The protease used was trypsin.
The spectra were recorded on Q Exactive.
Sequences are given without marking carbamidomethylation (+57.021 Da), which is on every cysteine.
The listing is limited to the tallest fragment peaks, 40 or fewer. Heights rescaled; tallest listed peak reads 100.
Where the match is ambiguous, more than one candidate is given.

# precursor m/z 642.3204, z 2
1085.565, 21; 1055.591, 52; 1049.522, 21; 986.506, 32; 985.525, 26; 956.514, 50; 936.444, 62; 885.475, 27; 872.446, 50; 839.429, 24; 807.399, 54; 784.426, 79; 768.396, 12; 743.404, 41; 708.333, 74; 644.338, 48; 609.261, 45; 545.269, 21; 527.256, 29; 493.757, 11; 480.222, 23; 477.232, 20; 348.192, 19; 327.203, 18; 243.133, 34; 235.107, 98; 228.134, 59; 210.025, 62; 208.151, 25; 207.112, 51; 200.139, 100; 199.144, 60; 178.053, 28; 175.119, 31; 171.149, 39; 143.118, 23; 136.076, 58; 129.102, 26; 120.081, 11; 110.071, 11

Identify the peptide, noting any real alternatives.
YAIEVVETM[Oxidation]GR - 0.99

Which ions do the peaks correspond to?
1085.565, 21 n/a; 1055.591, 52 n/a; 1049.522, 21 y9; 986.506, 32 n/a; 985.525, 26 y9-CH4SO; 956.514, 50 n/a; 936.444, 62 y8; 885.475, 27 n/a; 872.446, 50 y8-CH4SO; 839.429, 24 n/a; 807.399, 54 y7; 784.426, 79 n/a; 768.396, 12 n/a; 743.404, 41 y7-CH4SO; 708.333, 74 y6; 644.338, 48 y6-CH4SO; 609.261, 45 y5; 545.269, 21 y5-CH4SO; 527.256, 29 n/a; 493.757, 11 n/a; 480.222, 23 y4; 477.232, 20 b4; 348.192, 19 b3; 327.203, 18 n/a; 243.133, 34 n/a; 235.107, 98 b2; 228.134, 59 n/a; 210.025, 62 n/a; 208.151, 25 n/a; 207.112, 51 a2; 200.139, 100 n/a; 199.144, 60 n/a; 178.053, 28 n/a; 175.119, 31 y1; 171.149, 39 n/a; 143.118, 23 n/a; 136.076, 58 Imm-Y; 129.102, 26 n/a; 120.081, 11 n/a; 110.071, 11 n/a